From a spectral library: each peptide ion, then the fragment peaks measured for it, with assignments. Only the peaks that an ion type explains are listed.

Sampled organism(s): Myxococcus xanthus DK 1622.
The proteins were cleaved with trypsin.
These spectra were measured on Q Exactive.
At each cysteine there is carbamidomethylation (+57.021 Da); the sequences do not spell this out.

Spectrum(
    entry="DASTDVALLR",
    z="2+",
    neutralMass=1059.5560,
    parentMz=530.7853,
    mz=[74.061, 86.097, 157.134, 159.077, 175.119, 185.128, 187.072, 271.176, 288.202, 401.287, 472.325, 571.393, 686.419, 787.466, 874.501],
    rel_int=[5, 100, 6, 29, 31, 6, 21, 5, 7, 5, 12, 10, 12, 7, 11],
    ion=["immonium T", "immonium L/I", "internal AL-28", "a2", "y1", "internal AL", "b2", "y2-17", "y2", "y3", "y4", "y5", "y6", "y7", "y8"]
)
Confidence in the match: very strong